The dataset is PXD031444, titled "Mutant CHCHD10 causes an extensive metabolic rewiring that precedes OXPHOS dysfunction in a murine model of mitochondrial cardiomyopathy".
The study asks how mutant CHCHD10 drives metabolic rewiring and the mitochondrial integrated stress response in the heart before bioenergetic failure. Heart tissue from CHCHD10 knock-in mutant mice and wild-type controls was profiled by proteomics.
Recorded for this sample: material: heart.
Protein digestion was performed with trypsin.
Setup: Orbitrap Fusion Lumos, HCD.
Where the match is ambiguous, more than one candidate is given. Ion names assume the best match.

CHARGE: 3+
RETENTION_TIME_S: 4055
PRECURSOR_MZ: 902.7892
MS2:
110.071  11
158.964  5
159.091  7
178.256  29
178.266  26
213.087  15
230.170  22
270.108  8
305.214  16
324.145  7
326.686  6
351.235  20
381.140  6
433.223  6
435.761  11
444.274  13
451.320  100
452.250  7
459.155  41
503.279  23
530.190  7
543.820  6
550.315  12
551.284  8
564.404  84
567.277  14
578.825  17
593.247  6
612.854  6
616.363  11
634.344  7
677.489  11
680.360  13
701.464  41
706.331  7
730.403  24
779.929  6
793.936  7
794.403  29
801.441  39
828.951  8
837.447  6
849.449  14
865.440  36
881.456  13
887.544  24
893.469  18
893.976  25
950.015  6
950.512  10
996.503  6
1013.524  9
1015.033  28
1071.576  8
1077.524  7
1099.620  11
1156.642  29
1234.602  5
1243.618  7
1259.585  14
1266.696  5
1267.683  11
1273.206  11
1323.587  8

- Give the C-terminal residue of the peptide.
  Lysine, written K.

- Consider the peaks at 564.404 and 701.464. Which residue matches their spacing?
  They sit 137.060 apart, and that matches histidine (H) (residue mass 137.059).

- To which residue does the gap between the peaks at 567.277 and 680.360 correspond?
  Observed difference: 113.083. Matching residue: leucine or isoleucine (L/I). Residue mass: 113.084.

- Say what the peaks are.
  451.320 → y(1) +K[+304.2071]
564.404 → y(2) +L
701.464 → y(3) +H
351.235 → y(3)^2
887.544 → y(4) +W
444.274 → y(4)^2
1099.620 → y(6) +PD
550.315 → y(6)^2
1156.642 → y(7) +G
578.825 → y(7)^2
452.250 → b(1) +[+304.2071]-M[+15.9949]
567.277 → b(2) +D
680.360 → b(3) +I
794.403 → b(4) +N
865.440 → b(5) +A
1077.524 → b(7) +PD
1323.587 → b(9) +MD
435.761 → y(4)-NH3^2
1266.696 → y(8)-H2O
1267.683 → y(8)-NH3
634.344 → y(8)-NH3^2
503.279 → b(2)-CH4SO
616.363 → b(3)-CH4SO
730.403 → b(4)-CH4SO
801.441 → b(5)-CH4SO
1013.524 → b(7)-CH4SO
1259.585 → b(9)-CH4SO
837.447 → a(5)
881.456 → prec-CH4SO^3
213.087 → internal PD
270.108 → internal GPD
324.145 → internal WH
459.155 → internal PDMD
110.071 → Imm-H
159.091 → Imm-W
305.214 → intact tag

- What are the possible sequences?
  [+304.2071]-M[+15.9949]DINAPDMDVQGPDWHLK[+304.2071] [confident]

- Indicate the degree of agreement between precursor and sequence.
  Calculated m/z: 902.7886; error: +0.7 ppm.

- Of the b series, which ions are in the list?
  b1, b2, b3, b4, b5, b7 and b9.